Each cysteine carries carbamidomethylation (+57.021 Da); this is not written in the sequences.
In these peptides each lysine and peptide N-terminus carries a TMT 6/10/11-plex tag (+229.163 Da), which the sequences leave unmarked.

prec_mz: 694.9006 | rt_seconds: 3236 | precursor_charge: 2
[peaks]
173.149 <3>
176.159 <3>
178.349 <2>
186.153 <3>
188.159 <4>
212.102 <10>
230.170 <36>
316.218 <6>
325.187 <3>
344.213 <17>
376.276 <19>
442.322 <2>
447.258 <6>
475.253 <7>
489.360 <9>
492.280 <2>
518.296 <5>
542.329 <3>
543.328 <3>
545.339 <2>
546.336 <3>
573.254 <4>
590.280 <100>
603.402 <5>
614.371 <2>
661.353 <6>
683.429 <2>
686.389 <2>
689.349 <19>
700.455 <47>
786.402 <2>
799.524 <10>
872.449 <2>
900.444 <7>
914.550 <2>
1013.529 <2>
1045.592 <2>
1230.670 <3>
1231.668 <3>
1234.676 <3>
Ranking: {"NMDVPNIK": "99%"}
Modifications: only the fixed ones
Calculated mass: 1387.7899 Da
Mass error: -2.4 ppm
Intensity explained: 88%
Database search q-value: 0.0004
Precursor neutral mass: 1387.787 Da
Peptide ends: one end was not made by the enzyme
Order not fixed by the main ion series: none
Peak labels:
376.276 y1+
489.360 y2+
603.402 y3+
700.455 y4+
799.524 y5+
914.550 y6+
1045.592 y7+
344.213 b1+
475.253 b2+
590.280 b3+
689.349 b4+
786.402 b5+
900.444 b6+
1013.529 b7+
683.429 y4-NH3+
573.254 b3-NH3+
316.218 a1+
447.258 a2+
661.353 a4+
872.449 a6+
686.389 precursor-NH3++
212.102 int PN
325.187 int PNI
230.170 intact tag

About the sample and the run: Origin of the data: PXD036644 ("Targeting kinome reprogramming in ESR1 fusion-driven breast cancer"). Species listed for the study: Homo sapiens and Mus musculus. The sample: material: patient-derived xenograft tumor; clinical group: ER-positive breast cancer; fraction: 05. Digestion enzyme: trypsin. Data were collected with HCD fragmentation on LTQ Orbitrap.